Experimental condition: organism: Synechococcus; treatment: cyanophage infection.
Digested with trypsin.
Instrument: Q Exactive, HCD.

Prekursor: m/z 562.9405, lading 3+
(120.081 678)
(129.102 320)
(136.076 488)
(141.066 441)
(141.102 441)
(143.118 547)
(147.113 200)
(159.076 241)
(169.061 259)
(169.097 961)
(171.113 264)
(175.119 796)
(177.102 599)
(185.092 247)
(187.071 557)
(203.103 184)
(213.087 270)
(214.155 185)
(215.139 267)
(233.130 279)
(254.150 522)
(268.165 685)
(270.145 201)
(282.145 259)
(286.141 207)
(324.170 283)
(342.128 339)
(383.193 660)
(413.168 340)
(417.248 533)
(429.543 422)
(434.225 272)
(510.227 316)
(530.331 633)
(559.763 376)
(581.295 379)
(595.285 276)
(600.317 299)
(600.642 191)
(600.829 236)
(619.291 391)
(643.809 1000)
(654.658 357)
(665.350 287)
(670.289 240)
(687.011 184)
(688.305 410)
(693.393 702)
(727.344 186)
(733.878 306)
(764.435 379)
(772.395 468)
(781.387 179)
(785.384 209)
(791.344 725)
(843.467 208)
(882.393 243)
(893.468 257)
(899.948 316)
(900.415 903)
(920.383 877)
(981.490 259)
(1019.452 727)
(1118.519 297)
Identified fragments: 175.119: y1, 619.291: y4, 791.344: y6, 920.383: y7, 1019.452: y8, 510.227: y8 2+, 1118.519: y9, 559.763: y9 2+, 595.285: y10 2+, 643.809: y11 2+, 187.071: b2, 169.061: b2-H2O, 282.145: b3-H2O, 383.193: b4-H2O, 159.076: a2, 268.165: int(PAV), 270.145: int(TPA), 286.141: int(VEG), 136.076: Y immonium
Top candidate: EGITPAVVEGDSYH(cam)R (70%); something else (30%)